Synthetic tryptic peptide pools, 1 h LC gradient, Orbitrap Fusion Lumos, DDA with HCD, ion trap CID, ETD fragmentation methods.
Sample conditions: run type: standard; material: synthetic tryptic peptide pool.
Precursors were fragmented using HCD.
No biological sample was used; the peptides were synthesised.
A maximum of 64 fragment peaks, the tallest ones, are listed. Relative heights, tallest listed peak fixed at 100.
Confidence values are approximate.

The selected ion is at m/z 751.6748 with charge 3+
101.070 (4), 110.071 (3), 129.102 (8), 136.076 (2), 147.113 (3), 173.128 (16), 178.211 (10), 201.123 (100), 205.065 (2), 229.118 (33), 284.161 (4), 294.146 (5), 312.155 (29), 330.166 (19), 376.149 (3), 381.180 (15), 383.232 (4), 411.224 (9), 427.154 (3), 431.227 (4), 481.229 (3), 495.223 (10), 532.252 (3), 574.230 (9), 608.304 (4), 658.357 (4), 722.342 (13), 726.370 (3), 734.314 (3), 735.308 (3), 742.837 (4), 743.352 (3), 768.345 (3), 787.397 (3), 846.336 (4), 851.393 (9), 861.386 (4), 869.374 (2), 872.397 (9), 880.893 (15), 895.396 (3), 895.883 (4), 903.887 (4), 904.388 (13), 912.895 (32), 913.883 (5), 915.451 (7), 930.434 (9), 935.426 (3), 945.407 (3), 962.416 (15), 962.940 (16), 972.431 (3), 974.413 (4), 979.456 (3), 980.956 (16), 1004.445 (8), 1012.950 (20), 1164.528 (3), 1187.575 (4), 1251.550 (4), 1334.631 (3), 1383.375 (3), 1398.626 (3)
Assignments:
* 101.070 = immonium Q
* 110.071 = immonium H
* 129.102 = y1-H2O
* 147.113 = y1
* 201.123 = a2
* 229.118 = b2
* 294.146 = y2
* 312.155 = b3-H2O
* 330.166 = b3
* 381.180 = y3
* 411.224 = b4-H2O
* 427.154 = internal-SSDH
* 431.227 = y4-CH4SO
* 481.229 = y8-H2O(2+)
* 495.223 = y4
* 608.304 = y5
* 658.357 = y6-CH4SO
* 722.342 = y6
* 768.345 = y13(2+)
* 787.397 = y7-CH4SO
* 851.393 = y7
* 869.374 = y15(2+)
* 880.893 = y16-CH4SO(2+)
* 903.887 = y16-H2O(2+)
* 904.388 = y16-NH3(2+)
* 912.895 = y16(2+)
* 915.451 = y8-CH4SO
* 930.434 = y17-CH4SO(2+)
* 962.416 = y17(2+)
* 979.456 = y8
* 980.956 = y18-CH4SO(2+)
* 1004.445 = y18-NH3(2+)
* 1012.950 = y18(2+)
* 1164.528 = y10
* 1187.575 = y11-CH4SO
* 1251.550 = y11
* 1334.631 = y12-CH4SO
* 1398.626 = y12
Potential peptides:
* DLTVSSDHFSGQQENLNSM[+15.9949]K (confidence 99%)
Theoretical neutral mass: 2252.0015 Da
Error: +0.5 ppm
Specificity: one end was not made by the enzyme
Stretches of unproven order: D1-L2, S6-D7, G11-Q12